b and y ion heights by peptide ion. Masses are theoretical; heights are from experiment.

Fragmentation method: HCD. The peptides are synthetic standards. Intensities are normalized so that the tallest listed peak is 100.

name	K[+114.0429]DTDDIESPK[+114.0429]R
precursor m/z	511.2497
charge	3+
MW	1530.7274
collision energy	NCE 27
    [175.119,6] y1
    [257.658,23] y3(2+)
    [301.174,28] y4(2+)
    [345.140,5] b5(2+)
    [358.172,6] b2
    [365.696,6] y5(2+)
    [401.682,3] b6(2+)
    [417.257,4] y2
    [422.238,7] y6(2+)
    [459.220,3] b3
    [466.204,8] b7(2+)
    [509.720,2] b8(2+)
    [514.310,67] y3
    [574.247,6] b4
    [601.342,96] y4
    [689.274,100] b5
    [730.384,66] y5
    [802.358,58] b6
    [931.400,19] b7
    [1018.432,4] b8

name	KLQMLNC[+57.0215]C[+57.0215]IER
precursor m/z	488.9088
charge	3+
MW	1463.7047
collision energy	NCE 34
    [175.119,76] y1
    [209.126,2] y3(2+)
    [242.186,12] b2
    [289.142,4] y4(2+)
    [304.162,69] y2
    [307.688,2] b5(2+)
    [364.710,3] b6(2+)
    [369.157,14] y5(2+)
    [370.245,39] b3
    [417.246,100] y3
    [426.179,2] y6(2+)
    [444.725,5] b7(2+)
    [501.285,45] b4
    [577.276,55] y4
    [614.369,26] b5
    [728.412,9] b6
    [737.307,30] y5
    [851.350,17] y6
    [888.443,2] b7
    [964.434,2] y7

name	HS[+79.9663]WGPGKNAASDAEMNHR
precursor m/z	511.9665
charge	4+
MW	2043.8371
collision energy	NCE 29
    [175.119,26] y1
    [213.614,6] y3(2+)
    [279.134,21] y4(2+)
    [305.065,19] b2
    [312.178,21] y2
    [343.656,15] y5(2+)
    [344.151,4] y9(3+)
    [379.174,32] y6(2+)
    [426.221,84] y3
    [436.688,14] y7(2+)
    [472.692,15] b8(2+)
    [480.204,30] y8(2+)
    [491.144,5] b3
    [499.900,12] y14(3+)
    [508.211,43] b9(2+)
    [515.722,27] y9(2+)
    [518.907,7] y15(3+)
    [543.729,10] b10(2+)
    [548.165,38] b4
    [551.241,20] y10(2+)
    [557.261,100] y4
    [587.245,22] b11(2+)
    [608.262,22] y11(2+)
    [644.759,61] b12(2+)
    [680.278,11] b13(2+)
    [686.304,55] y5
    [700.820,6] y13(2+)
    [702.240,23] b6
    [744.799,8] b14(2+)
    [757.341,23] y6
    [830.335,10] b7
    [872.368,21] y7
    [959.400,22] y8
    [1030.437,8] y9

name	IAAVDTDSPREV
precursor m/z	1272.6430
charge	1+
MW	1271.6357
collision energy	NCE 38
    [185.128,26] b2
    [256.166,33] b3
    [355.234,4] b4
    [403.230,3] y3
    [470.261,4] b5
    [500.283,26] y4
    [587.315,100] y5
    [686.336,4] b7
    [803.389,40] y7
    [1026.521,3] b10

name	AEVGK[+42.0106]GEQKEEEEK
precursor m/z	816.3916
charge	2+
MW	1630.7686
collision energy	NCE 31
    [147.113,18] y1
    [201.087,57] b2
    [276.155,24] y2
    [300.155,12] b3
    [357.177,5] b4
    [405.198,6] y3
    [527.282,7] b5
    [534.241,15] y4
    [638.307,23] y10(2+)
    [663.283,18] y5
    [666.818,69] y11(2+)
    [713.346,4] b7
    [716.352,100] y12(2+)
    [780.873,12] y13(2+)
    [791.378,17] y6
    [919.437,6] y7
    [1048.479,11] y8
    [1105.501,74] y9
    [1227.585,5] b11
    [1275.606,6] y10
    [1332.628,37] y11
    [1356.628,15] b12
    [1431.696,6] y12
    [1485.670,6] b13

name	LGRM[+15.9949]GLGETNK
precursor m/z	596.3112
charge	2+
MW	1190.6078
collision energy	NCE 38
    [147.113,100] y1
    [171.113,14] b2
    [261.156,98] y2
    [327.214,31] b3
    [362.203,59] y3
    [415.713,3] b8(2+)
    [474.249,3] b4
    [491.246,5] y4
    [523.258,5] b10(2+)
    [531.271,14] b5
    [548.267,17] y5
    [644.355,29] b6
    [661.352,3] y6
    [701.376,29] b7
    [718.373,17] y7
    [830.419,47] b8
    [931.467,14] b9
    [1045.510,17] b10

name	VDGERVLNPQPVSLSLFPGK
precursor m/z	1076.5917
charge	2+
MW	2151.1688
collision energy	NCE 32
    [147.113,7] y1
    [204.134,11] y2
    [215.103,3] b2
    [301.187,100] y3
    [448.255,26] y4
    [554.791,5] b10(2+)
    [557.268,3] b5
    [561.340,4] y5
    [603.317,3] b11(2+)
    [648.372,6] y6
    [652.852,7] b12(2+)
    [656.336,1] b6
    [696.367,4] b13(2+)
    [752.910,1] b14(2+)
    [769.420,7] b7
    [796.426,4] b15(2+)
    [848.488,5] y8
    [883.463,23] b8
    [969.544,19] y18(2+)
    [980.516,1] b9
    [1044.609,8] y10
    [1108.575,31] b10
    [1269.720,5] y12
    [1304.696,6] b12
    [1391.728,1] b13
    [1504.812,2] b14
    [1704.928,3] b16
    [1851.996,8] b17

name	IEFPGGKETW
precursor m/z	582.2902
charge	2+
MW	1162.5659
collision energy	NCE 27
    [205.097,5] y1
    [243.134,95] b2
    [306.145,2] y2
    [387.693,41] y7(2+)
    [390.202,15] b3
    [461.227,57] y8(2+)
    [487.255,2] b4
    [620.304,3] y5
    [677.325,13] y6
    [774.378,100] y7
    [858.436,1] b8
    [921.446,37] y8
    [959.483,4] b9
    [1050.489,4] y9

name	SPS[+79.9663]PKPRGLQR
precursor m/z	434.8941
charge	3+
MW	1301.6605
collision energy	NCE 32
    [175.119,8] y1
    [185.092,12] b2
    [363.722,45] y6(2+)
    [427.770,5] y7(2+)
    [473.283,3] y4
    [476.296,100] y8(2+)
    [726.437,2] y6

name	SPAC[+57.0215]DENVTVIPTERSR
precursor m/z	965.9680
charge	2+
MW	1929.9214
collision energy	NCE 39
    [175.119,61] y1
    [185.092,90] b2
    [256.129,80] b3
    [262.151,48] y2
    [416.160,18] b4
    [418.252,33] y3
    [529.801,15] y9(2+)
    [531.187,33] b5
    [636.357,33] y11(2+)
    [660.229,26] b6
    [700.878,56] y12(2+)
    [745.395,100] y6
    [774.272,26] b7
    [838.407,13] y14(2+)
    [858.479,30] y7
    [873.341,16] b8
    [873.926,13] y15(2+)
    [922.452,18] y16(2+)
    [1058.595,48] y9
    [1157.664,21] y10
    [1271.707,11] y11

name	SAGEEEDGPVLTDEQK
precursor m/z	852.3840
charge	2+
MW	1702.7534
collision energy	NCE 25
    [147.113,16] y1
    [159.076,13] b2
    [216.098,13] b3
    [275.171,17] y2
    [345.140,30] b4
    [404.214,13] y3
    [474.183,26] b5
    [519.241,46] y4
    [603.226,22] b6
    [615.796,1] y11(2+)
    [620.289,100] y5
    [680.317,7] y12(2+)
    [718.253,42] b7
    [733.373,94] y6
    [744.839,6] y13(2+)
    [773.349,36] y14(2+)
    [775.274,15] b8
    [808.868,5] y15(2+)
    [832.441,5] y7
    [872.327,2] b9
    [929.494,59] y8
    [971.395,37] b10
    [986.515,95] y9
    [1084.479,29] b11
    [1101.542,76] y10
    [1185.527,12] b12
    [1230.585,58] y11
    [1300.554,7] b13
    [1359.627,47] y12
    [1429.597,6] b14
    [1488.670,2] y13
    [1545.692,9] y14
    [1557.655,8] b15